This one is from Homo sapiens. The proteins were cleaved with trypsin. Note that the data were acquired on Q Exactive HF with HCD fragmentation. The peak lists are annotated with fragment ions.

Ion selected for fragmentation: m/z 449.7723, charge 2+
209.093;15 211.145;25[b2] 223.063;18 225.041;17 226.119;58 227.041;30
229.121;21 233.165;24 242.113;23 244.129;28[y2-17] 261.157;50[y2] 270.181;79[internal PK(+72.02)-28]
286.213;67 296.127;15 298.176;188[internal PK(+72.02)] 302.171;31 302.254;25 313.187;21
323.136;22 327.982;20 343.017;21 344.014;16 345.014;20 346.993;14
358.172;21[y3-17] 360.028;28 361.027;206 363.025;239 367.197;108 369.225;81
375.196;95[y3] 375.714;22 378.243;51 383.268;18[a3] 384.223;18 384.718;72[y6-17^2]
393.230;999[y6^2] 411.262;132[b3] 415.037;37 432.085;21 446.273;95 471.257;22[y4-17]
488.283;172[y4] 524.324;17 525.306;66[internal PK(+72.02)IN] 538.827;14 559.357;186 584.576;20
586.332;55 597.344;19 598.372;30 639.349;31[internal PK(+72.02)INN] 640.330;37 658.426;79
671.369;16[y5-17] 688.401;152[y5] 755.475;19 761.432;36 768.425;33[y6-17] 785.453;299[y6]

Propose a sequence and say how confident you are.
IPK(+72.02)INNK [90%]

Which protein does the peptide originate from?
CCAAT/enhancer-binding protein zeta (CEBPZ, Q03701), residues 120 to 126.

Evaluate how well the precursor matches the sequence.
Calculation gives m/z 449.7715, hence an error of +1.9 ppm.

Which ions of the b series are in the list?
b2 and b3.